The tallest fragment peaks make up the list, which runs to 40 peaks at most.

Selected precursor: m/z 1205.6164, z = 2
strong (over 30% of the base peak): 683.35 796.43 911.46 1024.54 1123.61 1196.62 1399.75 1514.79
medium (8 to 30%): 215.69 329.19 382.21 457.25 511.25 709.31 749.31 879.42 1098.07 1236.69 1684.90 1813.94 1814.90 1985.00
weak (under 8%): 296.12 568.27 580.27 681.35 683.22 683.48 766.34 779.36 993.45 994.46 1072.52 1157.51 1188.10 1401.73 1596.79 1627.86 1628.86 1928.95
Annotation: y3 (329.19) | y4 (457.25) | y6 (683.35) | y7 (796.43) | y8 (911.46) | y9 (1024.54) | y10 (1123.61) | y11 (1236.69) | y12 (1399.75) | y13 (1514.79) | y14 (1627.86) | y15 (1684.90) | y16 (1813.94) | y18 (1985.00) | y20 2+ (1098.07) | b3-NH3 (296.12) | b6-NH3 (580.27) | b7-NH3 (709.31) | b8-NH3 (766.34) | b9-NH3 (879.42) | b10-H2O (993.45) | b10-NH3 (994.46) | b11-NH3 (1157.51) | b15-H2O (1596.79) | prec-H2O 2+ (1196.62) | int(PLGN) (382.21) | int(PLGNE) (511.25) | int(PLGNEG) (568.27) | y14 M+1 (1628.86)
Likeliest peptide: QSPLGNEGIDYLVLDIPEQGPR
Estimated probability: 0.99
Modifications: none | Molecular formula: C106H168N28O36 | Mass error: +0.3 ppm | Share of listed intensity explained: 89% | Bonds covered: 15 of 21 | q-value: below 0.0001 | Neutral mass: 2409.218 Da

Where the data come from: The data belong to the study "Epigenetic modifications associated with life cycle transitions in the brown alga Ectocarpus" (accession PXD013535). This one is from Ectocarpus siliculosus. Cleavage enzyme: trypsin. Spectra were recorded on Q Exactive HF-X using HCD fragmentation.